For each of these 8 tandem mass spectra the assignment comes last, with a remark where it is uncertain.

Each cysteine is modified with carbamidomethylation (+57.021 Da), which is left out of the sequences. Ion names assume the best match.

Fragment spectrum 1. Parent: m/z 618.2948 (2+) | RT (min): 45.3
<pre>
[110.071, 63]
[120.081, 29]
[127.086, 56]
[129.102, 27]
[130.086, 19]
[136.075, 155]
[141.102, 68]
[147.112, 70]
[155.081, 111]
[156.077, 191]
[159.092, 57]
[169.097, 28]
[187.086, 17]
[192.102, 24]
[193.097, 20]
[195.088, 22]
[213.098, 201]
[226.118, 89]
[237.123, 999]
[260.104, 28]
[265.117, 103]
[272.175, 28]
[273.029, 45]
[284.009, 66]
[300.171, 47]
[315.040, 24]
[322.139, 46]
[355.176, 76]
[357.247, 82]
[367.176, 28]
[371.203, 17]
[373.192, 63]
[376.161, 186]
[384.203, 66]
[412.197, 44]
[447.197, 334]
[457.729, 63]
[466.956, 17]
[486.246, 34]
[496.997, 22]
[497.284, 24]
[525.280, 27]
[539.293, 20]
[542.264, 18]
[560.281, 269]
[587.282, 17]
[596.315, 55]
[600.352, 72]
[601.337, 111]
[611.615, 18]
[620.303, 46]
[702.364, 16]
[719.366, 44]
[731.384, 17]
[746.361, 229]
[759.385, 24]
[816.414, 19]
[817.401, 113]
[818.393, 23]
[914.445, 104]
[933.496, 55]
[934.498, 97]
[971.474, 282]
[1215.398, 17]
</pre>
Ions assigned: y1 +H at 156.077 | y2 +G at 213.098 | y3 +Y at 376.161 | y4 +A at 447.197 | y5 +I at 560.281 | y6 +W at 746.361 | y7 +A at 817.401 | y8 +P at 914.445 | y8++ at 457.729 | y9 +G at 971.474 | b2 +TY at 265.117 | b3 +G at 322.139 | y2-H2O at 195.088 | a2 at 237.123 | internal-GP-CO at 127.086 | internal-PA-CO at 141.102 | internal-GP at 155.081 | internal-PA at 169.097 | internal-GPA at 226.118 | internal-WI-CO at 272.175 | internal-WI at 300.171 | internal-PAW at 355.176 | internal-GPAW at 412.197 | internal-PAWIA at 539.293 | internal-PAWIAY at 702.364 | imm(H) at 110.071 | imm(Y) at 136.075 | imm(W) at 159.092
Best candidate: TYGPAWIAYGH
Assignment confidence: secure, 99%
Alternatives: n/a
Precursor error: -1.7 ppm; From protein: Cell division cycle protein 16 homolog (CDC16, Q13042); Protein's organism: Homo sapiens

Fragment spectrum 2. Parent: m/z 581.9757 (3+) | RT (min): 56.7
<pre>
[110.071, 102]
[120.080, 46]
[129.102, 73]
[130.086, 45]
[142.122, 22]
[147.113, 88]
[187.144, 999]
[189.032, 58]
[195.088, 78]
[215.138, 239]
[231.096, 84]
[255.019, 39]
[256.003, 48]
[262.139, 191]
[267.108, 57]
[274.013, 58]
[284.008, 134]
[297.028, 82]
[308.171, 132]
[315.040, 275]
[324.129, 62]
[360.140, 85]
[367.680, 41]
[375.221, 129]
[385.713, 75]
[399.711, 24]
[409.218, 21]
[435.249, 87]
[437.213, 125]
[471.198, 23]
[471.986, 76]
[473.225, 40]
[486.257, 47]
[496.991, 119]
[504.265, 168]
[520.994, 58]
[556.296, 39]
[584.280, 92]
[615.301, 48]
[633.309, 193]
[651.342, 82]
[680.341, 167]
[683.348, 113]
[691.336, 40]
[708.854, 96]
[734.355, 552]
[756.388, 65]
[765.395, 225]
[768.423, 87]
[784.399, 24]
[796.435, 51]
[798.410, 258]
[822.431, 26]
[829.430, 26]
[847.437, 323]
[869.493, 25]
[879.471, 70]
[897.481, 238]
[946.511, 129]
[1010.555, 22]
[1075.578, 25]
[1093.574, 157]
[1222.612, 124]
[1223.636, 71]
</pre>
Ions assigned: y1 +K at 147.113 | y2 +D at 262.139 | y3 +L at 375.221 | y4 +E at 504.265 | y5 +E at 633.309 | y6 +T at 734.355 | y6++ at 367.680 | y7 +L at 847.437 | y8 +V at 946.511 | y9 +F at 1093.574 | y10 +E at 1222.612 | y11++ +H at 680.341 | y12++ +G at 708.854 | y13++ +L at 765.395 | b2 +TL at 215.138 | b6 at 651.342 | b7 +F at 798.410 | b7++ at 399.711 | b8 +V at 897.481 | b9 +L at 1010.555 | y1-H2O at 129.102 | y1-NH3 at 130.086 | y4-H2O at 486.257 | y5-H2O at 615.301 | y7-H2O at 829.430 | y9-H2O at 1075.578 | y13-H2O++ at 756.388 | b8-H2O at 879.471 | a2 at 187.144 | internal-GH at 195.088 | internal-TE at 231.096 | internal-HE at 267.108 | internal-LGH at 308.171 | internal-GHE at 324.129 | internal-TEE at 360.140 | internal-LGHE at 437.213 | internal-GHEF at 471.198 | internal-LTEE at 473.225 | imm(H) at 110.071 | imm(F) at 120.080
Best candidate: TLLGHEFVLTEELDK
Assignment confidence: secure, 99%
Alternatives: n/a
Precursor error: -2.2 ppm; From protein: Cell division cycle protein 27 homolog (CDC27, P30260); Protein's organism: Homo sapiens

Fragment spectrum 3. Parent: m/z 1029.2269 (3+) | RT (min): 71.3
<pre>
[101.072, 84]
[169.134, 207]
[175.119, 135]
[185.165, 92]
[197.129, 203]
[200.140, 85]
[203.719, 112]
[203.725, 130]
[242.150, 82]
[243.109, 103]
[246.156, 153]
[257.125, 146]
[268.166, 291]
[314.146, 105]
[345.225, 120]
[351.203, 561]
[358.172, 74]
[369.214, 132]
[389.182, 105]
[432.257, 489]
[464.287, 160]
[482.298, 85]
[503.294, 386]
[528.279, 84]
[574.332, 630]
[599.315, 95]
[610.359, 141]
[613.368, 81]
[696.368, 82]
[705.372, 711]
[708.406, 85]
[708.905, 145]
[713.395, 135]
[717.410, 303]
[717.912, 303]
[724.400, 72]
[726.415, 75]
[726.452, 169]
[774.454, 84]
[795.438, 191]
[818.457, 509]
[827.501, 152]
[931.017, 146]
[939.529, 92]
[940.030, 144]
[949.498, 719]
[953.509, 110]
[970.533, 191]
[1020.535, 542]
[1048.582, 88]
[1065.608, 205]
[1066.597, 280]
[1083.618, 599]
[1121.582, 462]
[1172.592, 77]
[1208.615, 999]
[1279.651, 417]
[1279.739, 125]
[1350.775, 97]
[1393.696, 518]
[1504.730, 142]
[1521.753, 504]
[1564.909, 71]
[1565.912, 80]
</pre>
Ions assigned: y1 +R at 175.119 | y2 +A at 246.156 | y3 +V at 345.225 | y4 +S at 432.257 | y5 +A at 503.294 | y6 +A at 574.332 | y7 +M at 705.372 | y8 +L at 818.457 | y9 +M at 949.498 | y10 +A at 1020.535 | y11 +T at 1121.582 | y12 +S at 1208.615 | y13 +A at 1279.651 | y14 +N at 1393.696 | y15 +Q at 1521.753 | b6 at 713.395 | b9 +GTV at 970.533 | b10 +L at 1083.618 | b12 +PV at 1279.739 | b13 +A at 1350.775 | b14++ +T at 726.415 | b15 +I at 1564.909 | b18++ +QNA at 939.529 | y15-NH3 at 1504.730 | b6-NH3 at 696.368 | b10-H2O at 1065.608 | b10-NH3 at 1066.597 | b14-H2O++ at 717.410 | b18-NH3++ at 931.017 | internal-PV-CO at 169.134 | internal-PV at 197.129 | internal-IQ at 242.150 | internal-QN at 243.109 | internal-PVA at 268.166 | internal-QNA at 314.146 | internal-PVAT at 369.214 | internal-PVATI at 482.298 | internal-PVATIQ at 610.359 | imm(Q) at 101.072 | b14-H2O++ iso1 at 717.912 | b18++ iso1 at 940.030 | b15 iso1 at 1565.912
Best candidate: [Acetyl]-DGTRLKGTVLPVATIQNASTAMLMAASVAR
Assignment confidence: favoured, 80%
Alternatives: DGTRLK[Acetyl]GTVLPVATIQNASTAMLMAASVAR, outside chance, 20%
From protein: Zinc finger protein 687 (ZNF687, Q8N1G0); Protein's organism: Homo sapiens

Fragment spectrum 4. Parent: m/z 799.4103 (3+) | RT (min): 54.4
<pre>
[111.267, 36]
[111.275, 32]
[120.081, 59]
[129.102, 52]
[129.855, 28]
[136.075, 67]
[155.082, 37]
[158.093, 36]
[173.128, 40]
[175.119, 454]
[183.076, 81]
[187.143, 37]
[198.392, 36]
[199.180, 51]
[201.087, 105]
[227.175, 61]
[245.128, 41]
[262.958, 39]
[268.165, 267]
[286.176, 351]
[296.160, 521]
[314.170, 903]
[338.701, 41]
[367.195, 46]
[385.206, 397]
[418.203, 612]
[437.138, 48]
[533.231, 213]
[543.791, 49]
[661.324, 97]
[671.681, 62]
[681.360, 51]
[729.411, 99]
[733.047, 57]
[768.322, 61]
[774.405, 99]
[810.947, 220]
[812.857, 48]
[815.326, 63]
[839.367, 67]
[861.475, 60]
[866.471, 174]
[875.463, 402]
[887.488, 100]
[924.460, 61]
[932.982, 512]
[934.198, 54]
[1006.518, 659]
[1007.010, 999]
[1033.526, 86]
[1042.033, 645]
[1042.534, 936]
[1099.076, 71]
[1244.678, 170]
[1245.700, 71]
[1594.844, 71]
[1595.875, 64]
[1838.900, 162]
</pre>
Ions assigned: y1 +R at 175.119 | y3 +QD at 418.203 | y4 +D at 533.231 | y5 +K at 661.324 | y6 +I at 774.405 | y7 +I at 887.488 | y10 +PFL at 1244.678 | y12++ +GR at 729.411 | y13++ +Y at 810.947 | y14++ +E at 875.463 | y15++ +D at 932.982 | y16++ +F at 1006.518 | y17++ +A at 1042.033 | b2 +[Acetyl]-GT at 201.087 | b3 +L at 314.170 | b4 +A at 385.206 | y1-NH3 at 158.093 | y14-H2O++ at 866.471 | y15-NH3++ at 924.460 | y17-NH3++ at 1033.526 | b2-H2O at 183.076 | b3-H2O at 296.160 | b4-H2O at 367.195 | a3 at 286.176 | internal-LI-CO at 199.180 | internal-LI at 227.175 | internal-PF at 245.128 | imm(F) at 120.081 | imm(Y) at 136.075 | y17++ iso1 at 1042.534
Best candidate: [Acetyl]-GTLAFDEYGRPFLIIKDQDR
Assignment confidence: secure, 99%
Alternatives: n/a
Precursor error: -3.4 ppm; From protein: T-complex protein 1 subunit epsilon (CCT5, P48643); Protein's organism: Homo sapiens

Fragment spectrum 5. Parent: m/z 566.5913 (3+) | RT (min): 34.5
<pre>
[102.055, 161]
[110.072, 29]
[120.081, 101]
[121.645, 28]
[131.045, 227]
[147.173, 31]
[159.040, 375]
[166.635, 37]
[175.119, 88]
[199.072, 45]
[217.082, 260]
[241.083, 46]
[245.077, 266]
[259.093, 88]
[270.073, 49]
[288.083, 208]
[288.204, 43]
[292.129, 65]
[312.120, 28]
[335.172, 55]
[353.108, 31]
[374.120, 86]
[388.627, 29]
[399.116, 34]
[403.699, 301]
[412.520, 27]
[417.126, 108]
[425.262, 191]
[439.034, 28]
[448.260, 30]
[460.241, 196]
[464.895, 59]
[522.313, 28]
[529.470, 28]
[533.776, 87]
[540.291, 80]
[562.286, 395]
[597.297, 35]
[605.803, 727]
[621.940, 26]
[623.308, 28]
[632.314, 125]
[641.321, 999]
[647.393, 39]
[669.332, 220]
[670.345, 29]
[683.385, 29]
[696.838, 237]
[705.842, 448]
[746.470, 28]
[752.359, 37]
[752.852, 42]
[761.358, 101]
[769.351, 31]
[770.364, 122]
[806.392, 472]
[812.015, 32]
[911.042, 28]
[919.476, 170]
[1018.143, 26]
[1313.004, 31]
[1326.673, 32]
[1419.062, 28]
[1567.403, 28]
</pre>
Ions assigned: y1 +R at 175.119 | y2 +L at 288.204 | y3 +H at 425.262 | y4 +D at 540.291 | y5 +E at 669.332 | y5++ at 335.172 | y6 +H at 806.392 | y6++ at 403.699 | y7 +I at 919.476 | y7++ at 460.241 | y8++ +F at 533.776 | y9++ +G at 562.286 | y10++ +S at 605.803 | y11++ +A at 641.321 | y12++ +E at 705.842 | y13++ +E at 770.364 | b1 +[Carbamyl]-D at 159.040 | b2 +E at 288.083 | b3 +E at 417.126 | y11-H2O++ at 632.314 | y12-H2O++ at 696.838 | y13-H2O++ at 761.358 | b2-H2O at 270.073 | b3-H2O at 399.116 | a1 at 131.045 | internal-ED-CO at 217.082 | internal-EE-H2O at 241.083 | internal-ED at 245.077 | internal-EE at 259.093 | internal-SGF at 292.129 | imm(E) at 102.055 | imm(H) at 110.072 | imm(F) at 120.081
Best candidate: [Carbamyl]-DEEASGFIHEDHLR
Assignment confidence: secure, 99%
Alternatives: n/a
Precursor error: +4.7 ppm; From protein: Myosin regulatory light polypeptide 9 (MYL9, P24844); Protein's organism: Homo sapiens

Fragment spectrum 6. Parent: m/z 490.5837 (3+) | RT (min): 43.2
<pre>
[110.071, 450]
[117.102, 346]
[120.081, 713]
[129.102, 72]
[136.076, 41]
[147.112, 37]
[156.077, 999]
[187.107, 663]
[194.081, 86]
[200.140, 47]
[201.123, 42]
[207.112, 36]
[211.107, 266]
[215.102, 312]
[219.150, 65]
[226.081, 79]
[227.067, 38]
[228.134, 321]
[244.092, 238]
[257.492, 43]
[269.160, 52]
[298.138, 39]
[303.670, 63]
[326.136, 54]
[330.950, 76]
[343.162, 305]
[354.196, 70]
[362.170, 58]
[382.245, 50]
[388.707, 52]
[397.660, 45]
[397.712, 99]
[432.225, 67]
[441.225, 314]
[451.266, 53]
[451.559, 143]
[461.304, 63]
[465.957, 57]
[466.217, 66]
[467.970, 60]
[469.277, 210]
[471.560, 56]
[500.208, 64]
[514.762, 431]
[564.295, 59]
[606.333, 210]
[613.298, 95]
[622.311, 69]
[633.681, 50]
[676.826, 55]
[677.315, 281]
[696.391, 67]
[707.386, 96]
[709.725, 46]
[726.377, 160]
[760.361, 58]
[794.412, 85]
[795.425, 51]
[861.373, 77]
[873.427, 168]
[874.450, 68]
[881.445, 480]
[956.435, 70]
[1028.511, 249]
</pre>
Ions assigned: y1 +H at 156.077 | y2 +L at 269.160 | y3 +L at 382.245 | y4 +S at 469.277 | y5 +H at 606.333 | y5++ at 303.670 | y6 +T at 707.386 | y6++ at 354.196 | y7 +S at 794.412 | y7++ at 397.712 | y8 +S at 881.445 | y8++ at 441.225 | y9 +F at 1028.511 | y9++ at 514.762 | y10++ +V at 564.295 | b2 +VQ at 228.134 | b3 +D at 343.162 | y4-H2O at 451.266 | y7-H2O++ at 388.707 | y8-H2O++ at 432.225 | y12-H2O++ at 676.826 | y12-NH3++ at 677.315 | b2-NH3 at 211.107 | b3-NH3 at 326.136 | a2 at 200.140 | internal-DV-CO at 187.107 | internal-SL at 201.123 | internal-DV at 215.102 | internal-QD at 244.092 | internal-DVF at 362.170 | imm(H) at 110.071 | imm(F) at 120.081
Best candidate: VQDVFSSTHSLLH
Assignment confidence: secure, 99%
Alternatives: n/a
Precursor error: -1.2 ppm; From protein: Anaphase-promoting complex subunit 5 (ANAPC5, Q9UJX4); Protein's organism: Homo sapiens

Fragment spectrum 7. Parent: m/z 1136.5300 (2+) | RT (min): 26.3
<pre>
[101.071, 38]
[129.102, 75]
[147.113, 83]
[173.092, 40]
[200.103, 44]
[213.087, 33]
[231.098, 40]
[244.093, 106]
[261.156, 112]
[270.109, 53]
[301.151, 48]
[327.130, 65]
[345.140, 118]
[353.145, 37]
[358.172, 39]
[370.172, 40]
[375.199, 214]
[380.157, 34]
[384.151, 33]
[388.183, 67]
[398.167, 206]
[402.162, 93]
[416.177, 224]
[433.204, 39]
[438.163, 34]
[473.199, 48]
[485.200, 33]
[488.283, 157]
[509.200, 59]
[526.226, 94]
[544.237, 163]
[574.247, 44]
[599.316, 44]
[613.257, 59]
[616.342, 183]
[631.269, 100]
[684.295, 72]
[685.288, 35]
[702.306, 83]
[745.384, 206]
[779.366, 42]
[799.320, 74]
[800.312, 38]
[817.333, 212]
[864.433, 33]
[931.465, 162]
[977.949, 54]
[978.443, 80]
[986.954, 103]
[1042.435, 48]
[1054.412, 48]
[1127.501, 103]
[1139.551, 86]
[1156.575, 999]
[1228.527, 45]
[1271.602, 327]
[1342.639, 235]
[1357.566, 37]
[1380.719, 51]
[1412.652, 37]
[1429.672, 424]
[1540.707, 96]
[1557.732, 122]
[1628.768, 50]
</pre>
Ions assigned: y1 +K at 147.113 | y2 +N at 261.156 | y3 +N at 375.199 | y4 +L at 488.283 | y5 +Q at 616.342 | y6 +E at 745.384 | y7 +W at 931.465 | y9 +PQ at 1156.575 | y10 +D at 1271.602 | y11 +A at 1342.639 | y12 +S at 1429.672 | y13 +Q at 1557.732 | y13++ at 779.366 | y14 +A at 1628.768 | y18++ at 986.954 | y1-H2O at 129.102 | y3-NH3 at 358.172 | y5-NH3 at 599.316 | y9-NH3 at 1139.551 | y12-NH3 at 1412.652 | y13-NH3 at 1540.707 | y18-H2O++ at 977.949 | y18-NH3++ at 978.443 | internal-TA at 173.092 | internal-AQ at 200.103 | internal-DP at 213.087 | internal-ET at 231.098 | internal-GGE at 244.093 | internal-TAQ at 301.151 | internal-GGET at 345.140 | internal-TAQS at 388.183 | internal-QSAD at 402.162 | imm(Q) at 101.071
Best candidate: EK[Acetyl]GGETAQSADPQWEQLNNK
Assignment confidence: uncertain, 50%
Alternatives: [Acetyl]-EKGGETAQSADPQWEQLNNK, uncertain, 45%
From protein: Heparin cofactor 2 (SERPIND1, P05546); Protein's organism: Homo sapiens

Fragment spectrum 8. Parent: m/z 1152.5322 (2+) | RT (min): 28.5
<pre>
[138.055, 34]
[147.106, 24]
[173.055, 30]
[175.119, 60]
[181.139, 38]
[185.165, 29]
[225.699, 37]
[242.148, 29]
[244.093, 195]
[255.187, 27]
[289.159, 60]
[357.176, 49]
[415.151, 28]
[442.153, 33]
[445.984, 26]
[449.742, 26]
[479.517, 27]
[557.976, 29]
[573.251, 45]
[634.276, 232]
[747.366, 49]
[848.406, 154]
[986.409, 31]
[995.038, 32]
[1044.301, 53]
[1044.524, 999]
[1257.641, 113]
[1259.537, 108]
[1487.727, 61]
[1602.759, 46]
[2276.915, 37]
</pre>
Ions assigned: y1 +R at 175.119 | y2 +N at 289.159 | y5 +SEE at 634.276 | y6 +L at 747.366 | y7 +T at 848.406 | y9 +PV at 1044.524 | y11 +NV at 1257.641 | y13 +TE at 1487.727 | y14 +D at 1602.759 | b2 +DG at 173.055 | b3 +A at 244.093 | b4 +L at 357.176 | b6 +ES at 573.251 | b12 at 1259.537 | internal-GAL at 242.148
Best candidate: DGALESQDTENVPVTLSEENR selected as M+1
Assignment confidence: probable, 90%
Alternatives: n/a
From protein: ATP-binding cassette sub-family C member 4 (ABCC4, O15439); Protein's organism: Homo sapiens

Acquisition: Organism(s): Homo sapiens. How were the ions fragmented? By HCD.